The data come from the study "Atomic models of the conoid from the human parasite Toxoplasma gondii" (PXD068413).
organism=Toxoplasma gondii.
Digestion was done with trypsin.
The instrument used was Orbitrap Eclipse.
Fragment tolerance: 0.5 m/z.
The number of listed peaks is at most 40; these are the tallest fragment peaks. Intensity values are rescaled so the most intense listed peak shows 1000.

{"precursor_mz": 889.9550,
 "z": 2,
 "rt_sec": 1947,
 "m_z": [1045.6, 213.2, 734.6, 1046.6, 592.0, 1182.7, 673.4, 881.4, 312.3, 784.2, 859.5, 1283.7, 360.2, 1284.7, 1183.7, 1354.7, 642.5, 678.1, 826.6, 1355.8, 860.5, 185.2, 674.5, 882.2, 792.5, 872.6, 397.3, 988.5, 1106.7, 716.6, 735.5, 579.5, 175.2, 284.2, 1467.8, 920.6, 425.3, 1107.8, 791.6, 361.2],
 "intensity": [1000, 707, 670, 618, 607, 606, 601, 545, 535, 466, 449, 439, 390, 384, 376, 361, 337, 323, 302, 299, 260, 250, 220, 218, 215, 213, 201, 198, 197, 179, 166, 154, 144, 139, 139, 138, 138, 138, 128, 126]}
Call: VLVLATHGEGEPTDNAR (secure)
Modifications: none
Chemical formula: C75H123N23O27
Calculated monoisotopic mass: 1777.8959 Da
Mass error: -0.2 ppm
Bond coverage: 11 of 16
Protein's organism: Toxoplasma gondii
Measured neutral mass: 1777.895 Da
Stretches of unproven order: V1-L2, G10-E11, P12-D14, N15-A16
Peak annotations:
ion	m/z
y1	175.2
a2	185.2
b2	213.2
a3	284.2
b3	312.3
y3	360.2
y3 13C	361.2
a4	397.3
b4	425.3
b6-H2O	579.5
y11(2+)	592.0
y12(2+)	642.5
y6	673.4
y6 13C	674.5
y13(2+)	678.1
b7-H2O	716.6
b7	734.6
b7 13C	735.5
y15(2+)	784.2
b8	791.6
y8	859.5
y8 13C	860.5
prec-H2O(2+)	881.4
b9	920.6
y9	988.5
y10	1045.6
y10 13C	1046.6
b11	1106.7
b11 13C	1107.8
y11	1182.7
y11 13C	1183.7
y12	1283.7
y12 13C	1284.7
y13	1354.7
y13 13C	1355.8
y14	1467.8